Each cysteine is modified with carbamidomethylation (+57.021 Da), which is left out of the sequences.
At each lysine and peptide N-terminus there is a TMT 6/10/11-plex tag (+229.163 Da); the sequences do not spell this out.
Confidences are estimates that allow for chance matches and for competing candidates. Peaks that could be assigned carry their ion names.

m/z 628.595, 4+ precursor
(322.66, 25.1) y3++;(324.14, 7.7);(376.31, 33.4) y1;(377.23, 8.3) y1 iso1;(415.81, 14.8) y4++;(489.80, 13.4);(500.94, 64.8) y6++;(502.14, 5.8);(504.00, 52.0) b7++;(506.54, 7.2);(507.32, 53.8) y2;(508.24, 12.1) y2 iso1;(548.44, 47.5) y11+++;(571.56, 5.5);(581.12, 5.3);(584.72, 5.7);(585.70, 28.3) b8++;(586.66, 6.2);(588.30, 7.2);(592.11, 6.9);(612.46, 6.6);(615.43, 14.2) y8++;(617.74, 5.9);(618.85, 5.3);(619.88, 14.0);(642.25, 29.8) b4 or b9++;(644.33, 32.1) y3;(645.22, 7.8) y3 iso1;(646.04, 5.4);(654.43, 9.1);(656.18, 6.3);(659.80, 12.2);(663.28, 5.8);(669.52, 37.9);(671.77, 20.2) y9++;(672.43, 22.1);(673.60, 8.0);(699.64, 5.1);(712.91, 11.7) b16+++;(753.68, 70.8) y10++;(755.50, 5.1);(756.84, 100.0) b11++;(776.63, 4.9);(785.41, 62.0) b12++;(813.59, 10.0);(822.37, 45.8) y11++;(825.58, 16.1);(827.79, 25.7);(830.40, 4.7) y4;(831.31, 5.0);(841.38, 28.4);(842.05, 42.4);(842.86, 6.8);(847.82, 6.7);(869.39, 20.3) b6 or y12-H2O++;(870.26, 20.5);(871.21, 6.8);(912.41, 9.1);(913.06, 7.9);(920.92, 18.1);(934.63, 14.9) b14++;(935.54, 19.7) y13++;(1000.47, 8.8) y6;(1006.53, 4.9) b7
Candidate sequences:
- IGIENIHYLNDGLWHMK, 99%
Modified residues: only the fixed ones
Molecular formula: C110[13C]8H181N27[15N]2O29S
Monoisotopic mass: 2510.3510 Da
Share of listed intensity explained: 65%
Specificity: one end was not made by the enzyme

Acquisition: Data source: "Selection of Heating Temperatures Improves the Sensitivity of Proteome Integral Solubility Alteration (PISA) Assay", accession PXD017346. Sample: Homo sapiens. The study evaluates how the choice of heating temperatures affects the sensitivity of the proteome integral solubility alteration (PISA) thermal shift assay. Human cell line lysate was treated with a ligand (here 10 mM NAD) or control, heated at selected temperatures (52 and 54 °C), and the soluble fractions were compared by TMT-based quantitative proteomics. Lysates reduced (TCEP), alkylated (iodoacetamide), SP3 on-bead Lys-C/trypsin digestion, TMT labelling, pooling, high-pH reversed-phase fractionation into 24 fractions; LC-MS/MS with FAIMS on Orbitrap Fusion. The peptides come from proteins digested with trypsin. Spectra were recorded on Orbitrap Fusion using CID fragmentation. Low-resolution MS/MS; allow 0.5 m/z on fragment masses.